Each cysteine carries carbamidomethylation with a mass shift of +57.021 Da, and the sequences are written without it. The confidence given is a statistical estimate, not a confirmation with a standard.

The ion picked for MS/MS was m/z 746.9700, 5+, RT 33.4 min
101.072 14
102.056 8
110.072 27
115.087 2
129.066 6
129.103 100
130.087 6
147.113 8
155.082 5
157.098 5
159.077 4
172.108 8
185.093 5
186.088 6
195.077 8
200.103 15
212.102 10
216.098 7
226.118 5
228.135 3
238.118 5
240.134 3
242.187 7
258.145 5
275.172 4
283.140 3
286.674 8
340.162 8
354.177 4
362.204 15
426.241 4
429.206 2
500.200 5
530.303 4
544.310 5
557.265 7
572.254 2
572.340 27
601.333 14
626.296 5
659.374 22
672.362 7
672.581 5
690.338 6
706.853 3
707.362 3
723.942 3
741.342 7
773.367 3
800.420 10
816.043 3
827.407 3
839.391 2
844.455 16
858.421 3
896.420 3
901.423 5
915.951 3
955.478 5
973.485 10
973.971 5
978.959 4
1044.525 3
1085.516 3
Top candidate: LKAQQN[+0.9840]TDKDAAAHLQTSHKPSAEDAEGQSPLSQK, 0.30; else LKAQQ[+0.9840]NTDKDAAAHLQTSHKPSAEDAEGQSPLSQK, 0.20; else LKAQ[+0.9840]QNTDKDAAAHLQTSHKPSAEDAEGQSPLSQK, 0.20; else LKAQQNTDKDAAAHLQ[+0.9840]TSHKPSAEDAEGQSPLSQK, 0.15; else something else, 0.15
The fragments leave the site open.
Labelled peaks (best match): 101.07: Q immonium, 102.06: E immonium, 110.07: H immonium, 129.10: y1-H2O, 130.09: y1-NH3, 147.11: y1, 242.19: b2, 258.15: y2-NH3, 275.17: y2, 286.67: y5++, 362.20: y3, 500.20: int. PSAED, 572.34: y5, 659.37: y6, 827.41: y16-H2O++, 844.46: y8, 896.42: y17-NH3++, 955.48: y9-H2O, 973.49: y9, 1044.53: y10

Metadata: The biological source of the sample is Homo sapiens. Recorded for this sample: material: peripheral blood mononuclear cells; treatment: untreated control; extract: cytoplasmic proteins; method: LC-MS/MS, Q Exactive. Proteins were subjected to digestion with trypsin. Frag. method: HCD.